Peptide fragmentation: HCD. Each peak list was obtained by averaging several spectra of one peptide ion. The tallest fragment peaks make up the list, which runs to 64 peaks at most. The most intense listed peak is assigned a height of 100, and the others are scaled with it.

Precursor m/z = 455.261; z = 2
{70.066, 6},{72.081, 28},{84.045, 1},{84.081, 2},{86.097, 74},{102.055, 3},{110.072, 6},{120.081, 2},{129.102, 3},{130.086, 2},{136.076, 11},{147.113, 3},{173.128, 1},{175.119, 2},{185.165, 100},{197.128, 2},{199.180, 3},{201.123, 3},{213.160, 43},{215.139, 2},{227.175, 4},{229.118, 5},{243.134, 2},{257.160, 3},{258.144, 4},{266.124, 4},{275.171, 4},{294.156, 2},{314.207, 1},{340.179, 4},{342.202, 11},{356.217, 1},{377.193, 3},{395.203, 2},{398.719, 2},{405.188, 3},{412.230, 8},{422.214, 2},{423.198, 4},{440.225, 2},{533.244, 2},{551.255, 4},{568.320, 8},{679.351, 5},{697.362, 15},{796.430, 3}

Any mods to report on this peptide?
No.

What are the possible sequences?
  LVEGVHQK - 99%

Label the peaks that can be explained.
72.081 → V immonium
84.045 → E-H2O immonium
84.081 → K-NH3 immonium
86.097 → L/I immonium
102.055 → E immonium
110.072 → H immonium
129.102 → y1-H2O
130.086 → y1-NH3
147.113 → y1
185.165 → a2
201.123 → int VE-CO
213.160 → b2
229.118 → int VE
257.160 → y2-H2O
258.144 → y2-NH3
266.124 → int HQ
275.171 → y2
294.156 → int GVH
314.207 → a3
340.179 → y6-H2O^2
342.202 → b3
395.203 → y3-NH3
398.719 → y7^2
412.230 → y3
422.214 → int GVHQ
423.198 → int EGVH
568.320 → y5
679.351 → y6-H2O
697.362 → y6
796.430 → y7

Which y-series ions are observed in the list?
y1, y2, y3, y5, y6 and y7.

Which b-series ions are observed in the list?
b2 and b3.

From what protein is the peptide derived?
D-3-phosphoglycerate dehydrogenase (serA, P0A9T0), residues 15 to 22.